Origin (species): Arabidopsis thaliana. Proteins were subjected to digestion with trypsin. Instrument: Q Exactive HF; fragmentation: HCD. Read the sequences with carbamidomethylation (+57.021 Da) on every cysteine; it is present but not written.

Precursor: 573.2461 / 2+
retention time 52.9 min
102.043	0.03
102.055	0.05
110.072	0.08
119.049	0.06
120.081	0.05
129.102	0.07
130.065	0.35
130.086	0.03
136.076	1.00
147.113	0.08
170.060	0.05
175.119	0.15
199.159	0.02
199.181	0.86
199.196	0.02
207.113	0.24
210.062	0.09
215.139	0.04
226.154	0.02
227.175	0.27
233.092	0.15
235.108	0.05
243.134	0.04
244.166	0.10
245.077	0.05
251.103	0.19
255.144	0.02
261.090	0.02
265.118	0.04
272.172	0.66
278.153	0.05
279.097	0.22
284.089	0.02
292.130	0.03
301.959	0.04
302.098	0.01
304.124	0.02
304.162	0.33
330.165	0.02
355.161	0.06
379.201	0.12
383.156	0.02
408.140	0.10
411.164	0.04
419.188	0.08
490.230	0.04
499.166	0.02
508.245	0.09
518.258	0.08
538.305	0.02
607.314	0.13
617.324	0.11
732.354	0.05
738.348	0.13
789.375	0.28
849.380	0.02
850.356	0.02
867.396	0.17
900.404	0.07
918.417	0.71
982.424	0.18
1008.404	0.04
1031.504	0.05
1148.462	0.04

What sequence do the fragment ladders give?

From precursor m/z 573.2461 and charge 2+, the neutral mass comes to 1144.478 Da.

From a start of water plus a proton (19.018), the y ions read from the C-terminal end:
y1 147.113: +128.095 = K
y2 278.153: +131.040 = M
y3 379.201: +101.048 = T
y4 508.245: +129.044 = E
y5 607.314: +99.069 = V
y6 738.348: +131.034 = M
y7 867.396: +129.048 = E
y8 982.424: +115.028 = D
Remaining mass between the last y ion and MH+: 163.06 = Y

b fragments, read from the N-terminus, starting with one proton (1.007):
b2 279.097: +278.090 = a gap, perhaps D + Y, or F + M, or M + M(+15.99)
b3 408.140: +129.043 = E

So the match is YDEMVETMK, and its mass works out to 1144.478 Da.

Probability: 99%
Fragment ions: imm. E (102.06); y1-18 (129.10); y1-17 (130.09); imm. Y (136.08); y1 (147.11); a2 (251.10); b2-18 (261.09); y2 (278.15); b2 (279.10); y5^2 (304.16); VET internal (330.17); y3 (379.20); b3 (408.14); y4-18 (490.23); y4 (508.25); y5 (607.31); y6 (738.35); y7-18 (849.38); y7 (867.40); y8 (982.42)
Probably co-isolated: LIEGDVVDER (2+, m/z 572.80): y1 (175.12); b2 (227.18); y3 (419.19); y4 (518.26); y5 (617.32); y6 (732.35); y7 (789.38); y8 (918.42); y9 (1031.50)